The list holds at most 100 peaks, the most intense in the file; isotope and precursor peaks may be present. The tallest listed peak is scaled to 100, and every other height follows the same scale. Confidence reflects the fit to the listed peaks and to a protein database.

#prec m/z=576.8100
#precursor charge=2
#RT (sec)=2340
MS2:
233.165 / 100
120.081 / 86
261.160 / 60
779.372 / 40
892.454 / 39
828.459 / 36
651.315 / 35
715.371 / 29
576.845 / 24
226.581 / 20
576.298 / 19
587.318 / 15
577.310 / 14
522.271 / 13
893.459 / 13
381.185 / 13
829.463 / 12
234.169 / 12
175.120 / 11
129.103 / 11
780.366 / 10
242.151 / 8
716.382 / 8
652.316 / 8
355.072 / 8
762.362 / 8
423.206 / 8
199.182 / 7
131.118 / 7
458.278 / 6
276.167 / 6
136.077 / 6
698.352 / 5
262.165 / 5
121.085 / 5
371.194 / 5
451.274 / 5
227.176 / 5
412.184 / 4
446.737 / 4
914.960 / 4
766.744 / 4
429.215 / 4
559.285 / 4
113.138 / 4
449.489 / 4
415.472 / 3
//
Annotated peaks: 175.12 = y1 +R | 276.17 = y2 +T | 423.21 = y3 +M[Oxidation] | 522.27 = y4 +V | 651.32 = y5 +E | 779.37 = y6 +Q | 892.45 = y7 +L | 446.74 = y7^2 | 261.16 = b2 +FL | 587.32 = y5-CH4SO | 715.37 = y6-CH4SO | 381.19 = y6-H2O^2 | 828.46 = y7-CH4SO | 233.17 = a2 | 199.18 = int LL-CO | 227.18 = int LL | 242.15 = int LQ | 371.19 = int LQE | 120.08 = imm F | 121.09 = imm F isotope | 234.17 = a2 isotope | 262.17 = b2 isotope | 652.32 = y5 isotope | 829.46 = y7-CH4SO isotope | 893.46 = y7 isotope
First choice: FLLQEVM[Oxidation]TR, confident, 99%
Elemental formula: C51H85N13O15S; Precursor error: +4.0 ppm; Neutral mass: 1151.605 Da; Order not fixed by the main ion series: F1-L2

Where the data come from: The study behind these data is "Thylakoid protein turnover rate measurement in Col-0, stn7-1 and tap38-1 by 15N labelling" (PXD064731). This one is from Arabidopsis thaliana. Recorded for this sample: strain: Col-0; genotype: wild type; treatment: 15N metabolic labelling. Digest: trypsin. The spectra come from Orbitrap Exploris 240, and fragmentation was by HCD.